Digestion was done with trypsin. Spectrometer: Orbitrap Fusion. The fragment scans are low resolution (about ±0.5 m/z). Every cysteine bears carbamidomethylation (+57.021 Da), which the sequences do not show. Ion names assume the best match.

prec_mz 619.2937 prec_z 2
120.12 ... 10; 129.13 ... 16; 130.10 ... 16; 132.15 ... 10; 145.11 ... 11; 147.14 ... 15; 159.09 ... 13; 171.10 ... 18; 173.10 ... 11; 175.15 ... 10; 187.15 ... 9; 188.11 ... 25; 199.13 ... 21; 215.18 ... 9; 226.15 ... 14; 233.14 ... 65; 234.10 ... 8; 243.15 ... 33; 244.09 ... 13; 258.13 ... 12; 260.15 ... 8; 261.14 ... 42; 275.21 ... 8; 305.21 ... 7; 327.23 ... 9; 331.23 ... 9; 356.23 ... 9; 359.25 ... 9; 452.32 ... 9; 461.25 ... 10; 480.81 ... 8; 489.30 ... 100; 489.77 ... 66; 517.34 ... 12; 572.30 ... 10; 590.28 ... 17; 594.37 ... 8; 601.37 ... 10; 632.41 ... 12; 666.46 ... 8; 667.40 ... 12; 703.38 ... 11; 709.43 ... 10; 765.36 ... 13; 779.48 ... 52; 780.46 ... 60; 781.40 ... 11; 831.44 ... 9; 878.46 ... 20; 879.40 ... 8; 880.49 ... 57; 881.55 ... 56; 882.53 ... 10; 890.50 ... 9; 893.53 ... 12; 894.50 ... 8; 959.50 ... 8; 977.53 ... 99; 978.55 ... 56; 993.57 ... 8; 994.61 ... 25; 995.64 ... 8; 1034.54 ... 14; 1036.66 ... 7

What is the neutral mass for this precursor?
Multiplying (m/z − 1.00728) by 2 gives a neutral mass of 1236.573 Da.

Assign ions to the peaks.
y1 +K = 147.14, y2 +Q = 275.21, y4 +EI = 517.34, y5 +D = 632.41, y6 +F = 779.48, y7 +T = 880.49, y8 +P = 977.53, y8^2+ = 489.30, b2 +ME = 261.14, y1-H2O = 129.13, y1-NH3 = 130.10, y8-H2O = 959.50, b2-H2O = 243.15, b6-H2O = 703.38, a2 = 233.14, immonium F = 120.12, y8 M+1 = 978.55

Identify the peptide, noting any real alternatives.
#1 MEPTFDEIQK, almost certain

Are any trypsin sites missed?
Count: 0.

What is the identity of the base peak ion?
What appears at m/z 489.30 is y8^2+, namely the last 8 residues (PTFDEIQK), charge 2+.